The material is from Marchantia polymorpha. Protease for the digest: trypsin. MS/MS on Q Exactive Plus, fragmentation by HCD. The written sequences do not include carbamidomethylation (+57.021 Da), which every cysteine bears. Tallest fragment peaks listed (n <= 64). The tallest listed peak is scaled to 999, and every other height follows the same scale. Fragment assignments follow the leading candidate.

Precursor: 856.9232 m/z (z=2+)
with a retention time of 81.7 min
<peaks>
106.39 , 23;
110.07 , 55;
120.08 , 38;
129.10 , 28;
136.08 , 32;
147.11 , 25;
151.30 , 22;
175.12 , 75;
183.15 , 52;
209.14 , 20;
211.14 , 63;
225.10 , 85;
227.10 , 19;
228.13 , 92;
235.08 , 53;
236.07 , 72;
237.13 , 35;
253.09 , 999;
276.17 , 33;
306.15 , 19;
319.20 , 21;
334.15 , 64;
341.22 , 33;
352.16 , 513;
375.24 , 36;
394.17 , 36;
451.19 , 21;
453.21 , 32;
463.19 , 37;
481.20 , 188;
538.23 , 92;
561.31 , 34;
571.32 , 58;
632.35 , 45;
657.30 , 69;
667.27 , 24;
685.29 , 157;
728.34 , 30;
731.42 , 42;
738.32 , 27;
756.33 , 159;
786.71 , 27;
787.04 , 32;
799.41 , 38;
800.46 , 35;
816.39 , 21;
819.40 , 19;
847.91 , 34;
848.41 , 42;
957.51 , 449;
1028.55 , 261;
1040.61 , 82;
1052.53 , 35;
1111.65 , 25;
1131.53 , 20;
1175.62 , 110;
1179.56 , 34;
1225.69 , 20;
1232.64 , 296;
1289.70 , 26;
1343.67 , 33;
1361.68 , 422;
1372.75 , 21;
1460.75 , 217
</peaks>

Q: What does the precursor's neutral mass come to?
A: Taking the proton mass 1.00728 off the m/z and then multiplying by 2 gives 1711.832 Da.

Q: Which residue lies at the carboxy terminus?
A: R, arginine.

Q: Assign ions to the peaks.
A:
b2: 253.09
b3: 352.16
y8: 957.51
y12: 1361.68
y11: 1232.64
y9: 1028.55
y13: 1460.75
b4: 481.20
b7: 756.33
b6: 685.29
y10: 1175.62
b5: 538.23
a2: 225.10
y1: 175.12
a6: 657.30
b3-18: 334.15
imm. H: 110.07
b2-18: 235.08
y5: 632.35
precursor-17^2: 848.41
y6: 731.42
y14^2: 799.41
imm. F: 120.08
b4-18: 463.19
y3: 375.24
int HV: 237.13
y4: 561.31
precursor-18^2: 847.91
y12-18: 1343.67
y2: 276.17
a4: 453.21
a7: 728.34
b7-18: 738.32
int HV-28: 209.14
int PE: 227.10

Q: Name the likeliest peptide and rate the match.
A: DHVEGFAPEVAWVTR
Estimated confidence: secure
Alternative assignments: nothing close